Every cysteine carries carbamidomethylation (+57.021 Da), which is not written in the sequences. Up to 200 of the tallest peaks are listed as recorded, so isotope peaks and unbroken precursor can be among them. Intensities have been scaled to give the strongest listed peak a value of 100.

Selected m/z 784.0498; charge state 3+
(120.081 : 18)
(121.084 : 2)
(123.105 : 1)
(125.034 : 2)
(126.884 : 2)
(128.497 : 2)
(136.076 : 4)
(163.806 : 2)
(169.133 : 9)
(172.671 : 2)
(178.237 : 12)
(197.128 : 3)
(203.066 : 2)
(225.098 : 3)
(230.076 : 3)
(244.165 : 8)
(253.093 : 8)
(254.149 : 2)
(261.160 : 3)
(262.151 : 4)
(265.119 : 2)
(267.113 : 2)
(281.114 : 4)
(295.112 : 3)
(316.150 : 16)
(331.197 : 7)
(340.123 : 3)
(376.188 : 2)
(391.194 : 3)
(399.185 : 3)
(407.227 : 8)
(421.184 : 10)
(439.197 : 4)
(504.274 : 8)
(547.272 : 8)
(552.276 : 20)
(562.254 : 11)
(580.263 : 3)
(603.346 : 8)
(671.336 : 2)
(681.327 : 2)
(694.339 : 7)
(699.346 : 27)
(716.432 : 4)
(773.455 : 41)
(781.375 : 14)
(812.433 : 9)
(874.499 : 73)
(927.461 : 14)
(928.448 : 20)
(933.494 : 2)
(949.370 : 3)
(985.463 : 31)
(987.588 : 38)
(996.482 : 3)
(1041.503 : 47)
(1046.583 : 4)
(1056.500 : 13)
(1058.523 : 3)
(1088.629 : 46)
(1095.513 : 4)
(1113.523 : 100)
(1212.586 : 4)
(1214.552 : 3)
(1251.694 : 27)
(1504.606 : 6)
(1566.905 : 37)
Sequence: DHSVLFIDNPVGAGFSFTDSPK, 0.99
PTMs: none
Precursor mass error: -0.1 ppm
Backbone bonds with an ion: 18 of 21
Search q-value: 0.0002
Protein match: Carboxypeptidase (LOC113493178, A0A7E5VET8)
Residues: 144-165
Species: Trichoplusia ni
Observed mass: 2349.128 Da
Residues whose order the peaks leave open: D1-H2, T18-D19, P21-K22
Labelled peaks: 120.081 immonium F, 121.084 immonium F 13C, 169.133 internal-PV-CO, 197.128 internal-PV, 203.066 internal-DS, 225.098 a2, 230.076 internal-DN, 244.165 y2, 253.093 b2, 254.149 internal-PVG, 261.160 internal-LF, 331.197 y3, 340.123 b3, 376.188 internal-FID, 391.194 y7++, 421.184 b4-H2O, 439.197 b4, 547.272 y5, 552.276 b5, 681.327 b6-H2O, 694.339 y6, 699.346 b6, 781.375 y7, 812.433 b7, 927.461 b8, 928.448 y8, 985.463 y9, 1041.503 b9, 1056.500 y10, 1095.513 y11-H2O, 1113.523 y11, 1212.586 y12

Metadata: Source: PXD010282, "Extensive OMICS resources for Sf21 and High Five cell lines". The study's record names Spodoptera frugiperda and Trichoplusia ni. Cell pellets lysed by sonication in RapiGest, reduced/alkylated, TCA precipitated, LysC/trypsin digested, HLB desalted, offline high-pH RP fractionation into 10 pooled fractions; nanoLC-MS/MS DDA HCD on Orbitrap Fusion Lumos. Conditions of this sample: strain: High Five; material: cells; extract: tryptic peptides, high pH reversed-phase prefractionated; method: MaxQuant Andromeda peak list, HCD FTMS. The digestion used trypsin. Note that fragments of known charge are reported as if singly charged.